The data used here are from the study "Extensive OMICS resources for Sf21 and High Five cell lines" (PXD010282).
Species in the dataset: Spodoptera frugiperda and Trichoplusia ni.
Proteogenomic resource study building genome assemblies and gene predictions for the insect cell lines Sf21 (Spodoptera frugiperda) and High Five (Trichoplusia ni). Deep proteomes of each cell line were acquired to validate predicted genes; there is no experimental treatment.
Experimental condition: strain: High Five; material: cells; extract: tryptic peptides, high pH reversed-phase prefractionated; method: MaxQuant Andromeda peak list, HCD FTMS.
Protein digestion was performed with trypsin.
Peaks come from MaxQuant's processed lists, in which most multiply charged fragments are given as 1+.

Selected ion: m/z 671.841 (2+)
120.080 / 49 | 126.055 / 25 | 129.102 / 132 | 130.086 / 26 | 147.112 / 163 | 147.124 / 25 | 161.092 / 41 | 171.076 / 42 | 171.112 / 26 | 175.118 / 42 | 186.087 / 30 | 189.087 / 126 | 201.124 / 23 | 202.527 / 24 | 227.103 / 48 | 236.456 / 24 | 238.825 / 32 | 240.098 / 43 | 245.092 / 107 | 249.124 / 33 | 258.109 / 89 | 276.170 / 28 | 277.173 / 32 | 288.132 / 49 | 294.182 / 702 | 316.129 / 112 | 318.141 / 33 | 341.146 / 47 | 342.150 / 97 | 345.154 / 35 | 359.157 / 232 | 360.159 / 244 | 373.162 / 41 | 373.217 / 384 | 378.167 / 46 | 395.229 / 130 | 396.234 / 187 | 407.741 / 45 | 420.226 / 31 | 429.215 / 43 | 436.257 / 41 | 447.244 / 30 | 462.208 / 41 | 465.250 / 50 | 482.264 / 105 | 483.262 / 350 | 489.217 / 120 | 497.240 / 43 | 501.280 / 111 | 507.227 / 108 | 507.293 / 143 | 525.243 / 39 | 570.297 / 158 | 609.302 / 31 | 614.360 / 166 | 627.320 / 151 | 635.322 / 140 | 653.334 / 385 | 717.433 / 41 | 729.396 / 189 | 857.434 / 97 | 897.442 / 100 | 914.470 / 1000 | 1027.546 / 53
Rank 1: N[Ammonia-loss]FAIGQDIQPTR
Conf.: 70%
Precursor neutral mass: 1341.667 Da
Explained peaks: 120.080 (immonium F) | 175.118 (y1) | 245.092 (b2) | 276.170 (y2) | 288.132 (a3) | 316.129 (b3) | 373.217 (y3) | 420.226 (y7-H2O 2+) | 429.215 (b4) | 483.262 (y4-H2O) | 501.280 (y4) | 614.360 (y5) | 729.396 (y6) | 857.434 (y7) | 897.442 (y8-NH3) | 914.470 (y8) | 1027.546 (y9)